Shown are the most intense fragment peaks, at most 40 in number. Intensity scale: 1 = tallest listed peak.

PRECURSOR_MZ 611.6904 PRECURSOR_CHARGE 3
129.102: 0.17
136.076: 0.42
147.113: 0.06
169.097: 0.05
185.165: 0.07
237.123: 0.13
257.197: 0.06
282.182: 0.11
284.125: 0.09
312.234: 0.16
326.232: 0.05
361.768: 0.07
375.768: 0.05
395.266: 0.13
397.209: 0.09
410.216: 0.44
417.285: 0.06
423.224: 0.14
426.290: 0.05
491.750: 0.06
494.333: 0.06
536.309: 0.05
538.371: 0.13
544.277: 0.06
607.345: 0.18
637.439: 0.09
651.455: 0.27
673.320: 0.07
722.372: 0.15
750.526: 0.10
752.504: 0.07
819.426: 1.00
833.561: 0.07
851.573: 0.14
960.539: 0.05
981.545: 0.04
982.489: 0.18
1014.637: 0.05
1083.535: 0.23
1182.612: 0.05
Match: KKPALLVTYPDALFEK
Estimated probability: 0.99
Mods: none | Chemical formula: C88H141N19O23 | Monoisotopic mass: 1832.0448 Da | Precursor mass error: +2.5 ppm | Share of listed intensity explained: 88% | Cleavages seen: 11 of 15 | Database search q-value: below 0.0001 | Protein: Transcription-repair-coupling factor (mfd, F0RBE1) | Protein positions: 116-131
Ion assignments: b2++ (129.102); immonium Y (136.076); y1 (147.113); int(PA) (169.097); b2 (257.197); int(PAL) (282.182); int(PDA) (284.125); b6++ (326.232); b7++ (375.768); int(PALL) (395.266); int(PDAL) (397.209); y7++ (410.216); b8-H2O++ (417.285); y3 (423.224); b8++ (426.290); y8++ (491.750); int(PALLV) (494.333); y4 (536.309); b5 (538.371); int(PDALF) (544.277); y5 (607.345); b6 (651.455); int(PDALFE) (673.320); y6 (722.372); b7 (750.526); y7 (819.426); b8-H2O (833.561); b8 (851.573); y8 (982.489); b9 (1014.637); y9 (1083.535); y10 (1182.612)

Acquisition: Organisms in this study: Cellulophaga lytica and Pseudosulfitobacter pseudonitzschiae. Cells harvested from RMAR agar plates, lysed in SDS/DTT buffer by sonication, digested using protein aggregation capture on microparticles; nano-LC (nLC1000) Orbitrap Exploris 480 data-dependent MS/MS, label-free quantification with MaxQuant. Experimental condition: material: cells from agar colonies; medium: RMAR agar (1.2% agar). The digestion used trypsin. Precursors were fragmented using HCD; instrument: Orbitrap Exploris 480.